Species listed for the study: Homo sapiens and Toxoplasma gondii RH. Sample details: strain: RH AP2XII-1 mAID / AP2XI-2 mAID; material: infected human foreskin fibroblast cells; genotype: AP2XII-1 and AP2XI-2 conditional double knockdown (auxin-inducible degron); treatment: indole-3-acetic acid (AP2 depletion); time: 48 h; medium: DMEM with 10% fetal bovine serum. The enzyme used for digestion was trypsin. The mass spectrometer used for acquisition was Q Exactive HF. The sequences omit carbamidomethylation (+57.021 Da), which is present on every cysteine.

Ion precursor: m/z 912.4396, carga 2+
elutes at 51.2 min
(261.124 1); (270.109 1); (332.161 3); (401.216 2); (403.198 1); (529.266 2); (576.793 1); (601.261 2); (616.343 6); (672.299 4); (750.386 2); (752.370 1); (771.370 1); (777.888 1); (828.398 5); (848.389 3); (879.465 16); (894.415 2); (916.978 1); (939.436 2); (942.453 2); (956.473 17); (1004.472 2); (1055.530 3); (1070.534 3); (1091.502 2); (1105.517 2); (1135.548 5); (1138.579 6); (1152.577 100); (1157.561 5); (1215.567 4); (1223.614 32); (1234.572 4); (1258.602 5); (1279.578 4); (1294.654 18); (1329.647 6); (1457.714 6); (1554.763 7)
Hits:
1. GPDPYAAPVQGNQQPER, probability 99%
PTMs: none; Elemental formula: C78H118N24O27; Calculated mass: 1822.8598 Da; Precursor mass error: +2.6 ppm; Share of listed intensity explained: 68%; Bonds covered: 9 of 16; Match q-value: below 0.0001; Organism: Toxoplasma gondii
Ion assignments: y3 at 401.216; y6 at 771.370; y7 at 828.398; y9 at 1055.530; y10 at 1152.577; y10²⁺ at 576.793; y11 at 1223.614; y12 at 1294.654; y13 at 1457.714; y14 at 1554.763; y14²⁺ at 777.888; b3 at 270.109; b6 at 601.261; b7 at 672.299; y8-NH3 at 939.436; y10-NH3 at 1135.548; internal PY at 261.124; internal PYA at 332.161; internal PYAA at 403.198